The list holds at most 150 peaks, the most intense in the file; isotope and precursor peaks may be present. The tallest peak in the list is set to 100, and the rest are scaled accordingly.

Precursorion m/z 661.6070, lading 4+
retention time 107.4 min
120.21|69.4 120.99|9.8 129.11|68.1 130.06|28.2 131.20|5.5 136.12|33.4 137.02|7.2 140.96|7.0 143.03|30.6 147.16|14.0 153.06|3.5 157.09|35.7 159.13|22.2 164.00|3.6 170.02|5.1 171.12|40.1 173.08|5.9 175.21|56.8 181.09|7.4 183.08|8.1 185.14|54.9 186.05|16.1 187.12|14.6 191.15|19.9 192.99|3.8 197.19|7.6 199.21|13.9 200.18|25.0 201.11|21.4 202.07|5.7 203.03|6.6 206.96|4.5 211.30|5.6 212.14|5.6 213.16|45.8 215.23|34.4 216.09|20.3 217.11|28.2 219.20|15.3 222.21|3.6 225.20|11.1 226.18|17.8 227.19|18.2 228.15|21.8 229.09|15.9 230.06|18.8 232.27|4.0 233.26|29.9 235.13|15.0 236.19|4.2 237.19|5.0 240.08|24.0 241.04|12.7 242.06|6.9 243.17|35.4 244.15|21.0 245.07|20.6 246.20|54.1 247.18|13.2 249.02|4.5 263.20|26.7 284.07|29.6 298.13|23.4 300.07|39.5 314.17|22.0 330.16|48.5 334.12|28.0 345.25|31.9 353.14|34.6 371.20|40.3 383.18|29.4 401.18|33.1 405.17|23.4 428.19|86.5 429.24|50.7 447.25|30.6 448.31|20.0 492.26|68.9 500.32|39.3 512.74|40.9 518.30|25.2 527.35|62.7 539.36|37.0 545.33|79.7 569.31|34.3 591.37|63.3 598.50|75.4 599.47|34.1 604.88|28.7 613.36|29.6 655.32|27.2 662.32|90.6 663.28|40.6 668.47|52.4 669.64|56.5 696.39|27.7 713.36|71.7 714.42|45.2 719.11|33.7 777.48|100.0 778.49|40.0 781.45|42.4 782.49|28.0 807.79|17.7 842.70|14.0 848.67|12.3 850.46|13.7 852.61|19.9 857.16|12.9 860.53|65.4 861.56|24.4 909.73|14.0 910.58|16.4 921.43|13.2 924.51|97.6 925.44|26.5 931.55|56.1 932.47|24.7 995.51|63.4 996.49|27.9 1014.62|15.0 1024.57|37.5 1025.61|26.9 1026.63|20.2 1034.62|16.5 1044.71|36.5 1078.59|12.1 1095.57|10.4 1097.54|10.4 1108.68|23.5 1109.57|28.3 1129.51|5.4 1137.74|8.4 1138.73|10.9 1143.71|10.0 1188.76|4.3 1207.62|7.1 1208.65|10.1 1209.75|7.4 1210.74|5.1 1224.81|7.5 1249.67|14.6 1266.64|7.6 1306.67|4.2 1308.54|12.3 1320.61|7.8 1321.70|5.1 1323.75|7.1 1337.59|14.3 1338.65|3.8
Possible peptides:
1) LEKPEAIENLEAVVLAFDAVM(ox)VAR (confidence 0.99)
Mods: oxidation on M21; Precursor mass error: -0.0 ppm; Backbone bonds with an ion: 19 of 23; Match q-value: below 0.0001; Protein: Pyruvate kinase (pyk, I7GAS3); Position in protein: 219-242; Protein's organism: Mycolicibacterium smegmatis; Residues the ladder does not order: L1-E2, P4-A6, D18-A19
Fragment ions:
175.21 → y1 +R
246.20 → y2 +A
345.25 → y3 +V
173.08 → y3 2+
492.26 → y4 +M(ox)
591.37 → y5 +V
777.48 → y7 +DA
924.51 → y8 +F
995.51 → y9 +A
1108.68 → y10 +L
1207.62 → y11 +V
1306.67 → y12 +V
243.17 → b2 +LE
371.20 → b3 +K
668.47 → b6 +PEA
781.45 → b7 +I
910.58 → b8 +E
1024.57 → b9 +N
1137.74 → b10 +L
569.31 → b10 2+
1266.64 → b11 +E
669.64 → b12 2+ +A
719.11 → b13 2+ +V
860.53 → b16 2+ +VLA
228.15 → y2-H2O
225.20 → b2-H2O
1249.67 → b11-NH3
215.23 → a2
120.21 → imm. F
778.49 → y7 13C
925.44 → y8 13C
996.49 → y9 13C
1025.61 → b9 13C

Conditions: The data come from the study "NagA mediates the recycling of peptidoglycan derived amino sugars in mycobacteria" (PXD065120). Biological source: Mycolicibacterium smegmatis. The sample: material: whole cells; medium: Middlebrook 7H9; time: mid-exponential phase (OD600 0.8); genotype: wild type. Enzyme used for proteolysis: trypsin. Note that the instrument was Orbitrap Fusion. The fragment scans are low resolution (about ±0.5 m/z).